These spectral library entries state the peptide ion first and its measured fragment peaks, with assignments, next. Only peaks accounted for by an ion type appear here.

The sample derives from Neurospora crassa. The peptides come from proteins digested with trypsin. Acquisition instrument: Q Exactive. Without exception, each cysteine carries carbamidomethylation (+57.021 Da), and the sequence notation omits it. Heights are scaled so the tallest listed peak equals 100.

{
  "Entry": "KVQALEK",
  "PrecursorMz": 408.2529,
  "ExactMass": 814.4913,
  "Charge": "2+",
  "peaks": {"101.071": [8, "imm. Q"], "101.108": [2, "a1"], "102.056": [12, "imm. E"], "129.103": [100, "y1-H2O"], "130.087": [33, "y1-NH3"], "147.113": [31, "y1"], "258.145": [11, "y2-H2O"], "276.155": [5, "y2"], "389.239": [7, "y3"], "410.241": [3, "b4-NH3"], "460.276": [6, "y4"], "570.327": [3, "y5-H2O"], "571.313": [7, "y5-NH3"], "687.403": [11, "y6"]}
}
Confidence: secure

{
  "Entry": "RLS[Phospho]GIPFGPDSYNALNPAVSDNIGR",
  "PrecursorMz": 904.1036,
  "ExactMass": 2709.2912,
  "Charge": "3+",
  "peaks": {"112.087": [6, "imm. R-NH3"], "120.081": [25, "imm. F"], "136.076": [29, "imm. Y"], "141.103": [15, "internal PA-CO"], "155.082": [6, "internal GP"], "158.093": [11, "y1-NH3"], "169.098": [25, "internal PA"], "175.119": [23, "y1"], "183.149": [9, "internal IP-CO"], "186.088": [14, "internal NA"], "211.144": [8, "internal IP"], "212.103": [11, "internal NP"], "213.087": [7, "internal PD"], "217.134": [12, "internal PF-CO"], "228.134": [6, "internal LN"], "232.140": [12, "y2"], "245.129": [7, "internal PF"], "268.166": [11, "internal GIP"], "270.108": [7, "internal GPD"], "270.194": [11, "b2"], "282.109": [7, "internal PDS-H2O"], "300.119": [6, "internal PDS"], "302.150": [7, "internal PFG"], "339.214": [21, "b3-H3PO4"], "396.235": [8, "b4-H3PO4"], "459.269": [37, "y4"], "464.748": [13, "y9 2+"], "509.321": [40, "b5-H3PO4"], "514.232": [13, "internal PFGPD"], "574.295": [9, "y5"], "579.303": [36, "a5"], "607.297": [70, "b5"], "661.328": [45, "y6"], "729.365": [12, "b14-H3PO4 2+"], "753.444": [10, "b7-H3PO4"], "760.398": [28, "y7"], "778.345": [6, "b14 2+"], "810.468": [10, "b8-H3PO4"], "831.435": [19, "y8"], "851.421": [13, "b7"], "908.435": [10, "b8"], "928.487": [100, "y9"], "1022.550": [7, "b10-H3PO4"], "1025.499": [7, "b19 2+"], "1042.530": [37, "y10"], "1155.621": [13, "y11"]}
}
Confidence: secure